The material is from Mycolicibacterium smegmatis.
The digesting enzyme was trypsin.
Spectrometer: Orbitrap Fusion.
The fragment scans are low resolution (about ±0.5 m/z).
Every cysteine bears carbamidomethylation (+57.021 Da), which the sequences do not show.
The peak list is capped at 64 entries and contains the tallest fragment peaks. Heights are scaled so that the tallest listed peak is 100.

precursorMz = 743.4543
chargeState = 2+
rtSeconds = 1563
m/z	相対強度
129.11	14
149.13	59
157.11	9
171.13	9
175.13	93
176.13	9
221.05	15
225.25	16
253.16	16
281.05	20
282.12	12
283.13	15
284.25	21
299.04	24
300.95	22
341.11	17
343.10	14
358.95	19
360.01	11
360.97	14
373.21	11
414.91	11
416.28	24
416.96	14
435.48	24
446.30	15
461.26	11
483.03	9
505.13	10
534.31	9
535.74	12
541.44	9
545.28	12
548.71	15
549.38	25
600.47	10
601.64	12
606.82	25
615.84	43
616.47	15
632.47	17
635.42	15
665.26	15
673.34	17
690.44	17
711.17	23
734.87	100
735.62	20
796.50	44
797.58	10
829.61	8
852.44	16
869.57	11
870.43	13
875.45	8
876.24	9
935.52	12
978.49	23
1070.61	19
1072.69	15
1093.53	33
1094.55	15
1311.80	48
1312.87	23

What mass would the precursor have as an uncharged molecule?
It comes to 1484.894 Da, via (m/z − 1.00728) × 2.

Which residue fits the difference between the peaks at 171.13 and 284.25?
The separation is 113.12, consistent with leucine or isoleucine (L/I) at residue mass 113.08.

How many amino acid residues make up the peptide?
13 residues long.

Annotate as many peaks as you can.
y1 +R (175.13); y3 +LK (416.28); y7 (796.50); b2 +VA (171.13); b3 +I (284.25); b5 +LH (534.31); b6 +R (690.44); b10 (1070.61); b12 +LK (1311.80); y1-H2O (157.11); y8-NH3 (935.52); b6-NH3 (673.34); y4 or y9^2+ (545.28); p-H2O^2+ (734.87); y7 isotope (797.58); b12 isotope (1312.87)

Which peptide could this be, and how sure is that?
{"VAILHRPGPELKR": "99%"}